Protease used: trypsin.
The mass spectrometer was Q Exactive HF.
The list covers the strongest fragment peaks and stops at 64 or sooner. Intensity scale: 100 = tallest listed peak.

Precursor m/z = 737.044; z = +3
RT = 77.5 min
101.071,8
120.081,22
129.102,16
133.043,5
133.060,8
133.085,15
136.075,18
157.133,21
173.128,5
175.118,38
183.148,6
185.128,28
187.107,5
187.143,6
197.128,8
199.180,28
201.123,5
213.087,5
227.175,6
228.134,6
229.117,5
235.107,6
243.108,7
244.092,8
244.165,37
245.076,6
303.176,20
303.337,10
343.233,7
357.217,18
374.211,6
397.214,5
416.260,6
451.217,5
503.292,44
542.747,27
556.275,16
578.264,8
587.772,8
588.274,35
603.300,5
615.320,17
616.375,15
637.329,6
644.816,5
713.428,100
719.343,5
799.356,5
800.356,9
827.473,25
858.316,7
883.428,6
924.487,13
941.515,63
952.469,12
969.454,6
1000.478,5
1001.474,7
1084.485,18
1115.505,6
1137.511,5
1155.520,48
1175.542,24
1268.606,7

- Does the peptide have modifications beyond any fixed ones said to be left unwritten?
  No modifications to list.

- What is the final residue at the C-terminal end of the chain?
  Arginine, i.e. R.

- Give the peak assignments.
  175.12,y1 +R
303.18,y2 +Q
416.26,y3 +L
503.29,y4 +S
616.38,y5 +L
713.43,y6 +P
357.22,y6++
827.47,y7 +N
941.52,y8 +N
227.18,b2 +II
637.33,b6
969.45,b10
1084.49,b11 +D
542.75,b11++
1155.52,b12 +A
578.26,b12++
1268.61,b13 +I
924.49,y8-NH3
1137.51,b12-H2O
199.18,a2
157.13,int AI-CO
173.13,int LS-CO
185.13,int AI
201.12,int LS
228.13,int IN
101.07,immonium Q

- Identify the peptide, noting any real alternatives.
  IIGHTDSTGSDAINNPLSLQR
ID confidence: 99%
Alternatives: none in contention

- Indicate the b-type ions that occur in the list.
  b2, b6, b10, b11, b12 and b13.

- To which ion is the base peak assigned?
  The m/z 713.428 peak is y6, meaning the last 6 residues (PLSLQR), charge 1+.

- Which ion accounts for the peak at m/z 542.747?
  The identity of the m/z 542.747 peak is b11++: the first 11 residues (IIGHTDSTGSD), charge 2+.

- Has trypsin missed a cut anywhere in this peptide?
  No site was missed.